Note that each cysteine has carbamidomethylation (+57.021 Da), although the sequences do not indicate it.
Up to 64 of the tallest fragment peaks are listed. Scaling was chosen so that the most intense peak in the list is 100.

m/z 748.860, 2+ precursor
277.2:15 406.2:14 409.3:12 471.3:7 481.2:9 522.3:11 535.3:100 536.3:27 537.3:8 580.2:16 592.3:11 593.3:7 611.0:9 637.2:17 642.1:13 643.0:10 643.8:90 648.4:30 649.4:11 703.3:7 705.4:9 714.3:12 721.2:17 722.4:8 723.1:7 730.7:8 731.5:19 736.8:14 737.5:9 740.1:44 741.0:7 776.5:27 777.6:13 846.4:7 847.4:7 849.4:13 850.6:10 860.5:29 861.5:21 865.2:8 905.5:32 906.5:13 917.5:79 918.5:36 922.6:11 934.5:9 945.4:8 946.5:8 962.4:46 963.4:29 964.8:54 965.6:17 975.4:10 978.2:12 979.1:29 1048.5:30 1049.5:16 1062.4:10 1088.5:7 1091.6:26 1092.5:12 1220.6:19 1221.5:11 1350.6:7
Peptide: FEEWEQLPSGFK - very high
Elemental formula: C71H97N15O21; Monoisotopic mass: 1495.6983 Da; Matched intensity: 44%; Bonds covered: 7 of 11; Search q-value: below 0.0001; Neutral mass: 1495.705 Da
Marked peaks: 277.2 = b2+ or y2-NH3+ | 406.2 = b3+ | 535.3 = y5+ | 536.3 = y5+ 13C | 592.3 = b4+ | 611.0 = y10++ | 648.4 = y6+ | 649.4 = y6+ 13C | 703.3 = b5-H2O+ | 721.2 = b5+ | 740.1 = parent-H2O++ | 776.5 = y7+ | 777.6 = y7+ 13C | 849.4 = b6+ | 905.5 = y8+ | 906.5 = y8+ 13C | 945.4 = b7-NH3+ | 962.4 = b7+ | 963.4 = b7+ 13C | 1091.6 = y9+ | 1092.5 = y9+ 13C | 1220.6 = y10+ | 1221.5 = y10+ 13C | 1350.6 = b11+

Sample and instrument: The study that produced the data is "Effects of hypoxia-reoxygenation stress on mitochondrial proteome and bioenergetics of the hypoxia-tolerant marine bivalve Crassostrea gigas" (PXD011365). Organism(s): Magallana gigas. Recorded for this sample: material: gill mitochondria; extract: phosphoprotein-enriched mitochondrial proteins. Digestion of the proteins employed trypsin. Fragment tolerance: 0.5 m/z.